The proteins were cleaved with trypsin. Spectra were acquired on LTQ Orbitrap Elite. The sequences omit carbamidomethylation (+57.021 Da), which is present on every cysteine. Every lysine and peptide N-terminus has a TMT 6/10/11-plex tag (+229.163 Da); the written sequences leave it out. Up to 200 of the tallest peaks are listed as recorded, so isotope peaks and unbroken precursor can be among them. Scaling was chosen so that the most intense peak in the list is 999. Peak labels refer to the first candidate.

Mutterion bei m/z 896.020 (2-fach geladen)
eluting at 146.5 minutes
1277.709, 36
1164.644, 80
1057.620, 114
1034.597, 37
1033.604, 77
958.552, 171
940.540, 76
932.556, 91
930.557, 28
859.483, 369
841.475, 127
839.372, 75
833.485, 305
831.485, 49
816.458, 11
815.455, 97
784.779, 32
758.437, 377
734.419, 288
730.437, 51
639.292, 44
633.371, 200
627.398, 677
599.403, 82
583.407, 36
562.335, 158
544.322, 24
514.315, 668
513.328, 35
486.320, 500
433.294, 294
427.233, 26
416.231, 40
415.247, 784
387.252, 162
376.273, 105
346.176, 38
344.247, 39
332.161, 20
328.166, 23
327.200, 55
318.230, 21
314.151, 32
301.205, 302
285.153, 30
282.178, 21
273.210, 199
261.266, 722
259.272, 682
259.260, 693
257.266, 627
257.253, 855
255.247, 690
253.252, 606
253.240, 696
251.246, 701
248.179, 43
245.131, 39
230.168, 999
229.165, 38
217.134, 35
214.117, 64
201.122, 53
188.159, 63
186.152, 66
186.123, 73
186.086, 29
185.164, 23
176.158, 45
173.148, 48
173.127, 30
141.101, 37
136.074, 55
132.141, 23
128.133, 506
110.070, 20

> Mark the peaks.
- y(1)+, 376.273
- y(2)+, 433.294
- y(3)+, 562.335
- y(4)+, 633.371
- y(5)+, 734.419
- y(6)+, 833.485
- y(7)+, 932.556
- y(8)+, 1033.604
- y(9)+, 1164.644
- b(1)+, 301.205
- b(2)+, 415.247
- b(3)+, 514.315
- b(4)+, 627.398
- b(5)+, 758.437
- b(6)+, 859.483
- b(7)+, 958.552
- b(8)+, 1057.620
- y(3)-H2O+, 544.322
- b(6)-H2O+, 841.475
- b(7)-H2O+, 940.540
- a(1)+, 273.210
- a(2)+, 387.252
- a(3)+, 486.320
- a(4)+, 599.403
- a(5)+, 730.437
- a(6)+, 831.485
- a(7)+, 930.557
- int. TV-CO, 173.127
- int. NV-CO, 186.123
- int. TV, 201.122
- int. NV, 214.117
- int. LM-CO, 217.134
- int. LM, 245.131
- int. MTV-H2O, 314.151
- int. NVL, 327.200
- int. LMT-H2O, 328.166
- int. MTV, 332.161
- int. LMT, 346.176
- tag ion, 230.168
- reporter ion, 128.133

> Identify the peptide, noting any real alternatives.
ANVLMTVVTAEGK (confidence 0.99)

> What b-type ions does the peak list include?
b1, b2, b3, b4, b5, b6, b7 and b8.

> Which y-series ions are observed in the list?
y1, y2, y3, y4, y5, y6, y7, y8 and y9.

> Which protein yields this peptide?
Renin receptor (MGAL_10B083574, A0A8B6E7H1), residues 231 to 243.